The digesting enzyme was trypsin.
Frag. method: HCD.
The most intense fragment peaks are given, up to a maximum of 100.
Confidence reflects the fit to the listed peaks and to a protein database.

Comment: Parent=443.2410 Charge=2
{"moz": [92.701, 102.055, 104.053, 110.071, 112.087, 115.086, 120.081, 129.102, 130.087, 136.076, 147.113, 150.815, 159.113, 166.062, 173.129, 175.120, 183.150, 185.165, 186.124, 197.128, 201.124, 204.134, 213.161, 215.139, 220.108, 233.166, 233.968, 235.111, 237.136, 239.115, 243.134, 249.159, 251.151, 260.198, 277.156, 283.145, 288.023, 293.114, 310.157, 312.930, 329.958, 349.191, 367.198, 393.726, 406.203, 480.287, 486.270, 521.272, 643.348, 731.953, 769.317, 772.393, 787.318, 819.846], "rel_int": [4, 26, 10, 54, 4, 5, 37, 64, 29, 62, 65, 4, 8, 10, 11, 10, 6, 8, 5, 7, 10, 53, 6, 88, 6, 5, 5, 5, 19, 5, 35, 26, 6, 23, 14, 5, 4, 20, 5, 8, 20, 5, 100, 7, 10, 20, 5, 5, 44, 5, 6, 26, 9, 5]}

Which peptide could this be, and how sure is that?
* LEYIYGK - firm

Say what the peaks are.
y3	367.198
a2	215.139
y1	147.113
y1-H2O	129.102
imm(Y)	136.076
y2	204.134
y5	643.348
b2	243.134
y1-NH3	130.087
y6	772.393
internal YI-CO	249.159
imm(E)	102.055
y4	480.287
internal EY	293.114
internal YI	277.156
b3	406.203
y3-H2O	349.191
y2-H2O	186.124